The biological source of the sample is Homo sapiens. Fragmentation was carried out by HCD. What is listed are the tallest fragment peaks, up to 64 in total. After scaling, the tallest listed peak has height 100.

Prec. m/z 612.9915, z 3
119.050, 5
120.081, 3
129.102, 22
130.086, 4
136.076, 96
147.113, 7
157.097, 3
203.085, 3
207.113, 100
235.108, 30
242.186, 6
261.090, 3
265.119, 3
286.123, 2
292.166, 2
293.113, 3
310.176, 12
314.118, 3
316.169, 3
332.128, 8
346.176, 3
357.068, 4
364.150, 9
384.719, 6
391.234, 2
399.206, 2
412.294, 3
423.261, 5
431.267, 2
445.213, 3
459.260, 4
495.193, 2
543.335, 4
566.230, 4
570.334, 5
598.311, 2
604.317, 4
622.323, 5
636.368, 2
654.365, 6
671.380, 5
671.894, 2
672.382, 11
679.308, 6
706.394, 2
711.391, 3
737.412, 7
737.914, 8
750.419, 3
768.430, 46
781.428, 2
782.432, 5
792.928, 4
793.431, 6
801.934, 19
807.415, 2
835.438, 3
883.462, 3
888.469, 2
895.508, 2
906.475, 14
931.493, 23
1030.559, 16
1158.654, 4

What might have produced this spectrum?
AYEMALKKYHGWIVQ
Posterior probability: 90%

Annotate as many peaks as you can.
  136.076 immonium Y
  203.085 MA internal
  207.113 a2
  235.108 b2
  242.186 LK internal
  261.090 EM internal
  265.119 YE-CO internal
  292.166 KY internal
  293.113 YE internal
  314.118 EMA-H2O internal
  316.169 MAL internal
  332.128 EMA internal
  364.150 b3
  445.213 EMAL internal
  495.193 b4
  566.230 b5
  636.368 y10²⁺
  671.894 y11²⁺
  679.308 b6
  737.412 y12²⁺
  737.914 y12²⁺ 13C
  792.928 y13-H2O²⁺
  793.431 y13-H2O²⁺ 13C
  801.934 y13²⁺
  807.415 b7
  883.462 y14²⁺
  1030.559 y8
  1158.654 y9

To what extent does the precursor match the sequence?
The calculated m/z equals 612.9870; accordingly, the error equals +7.3 ppm.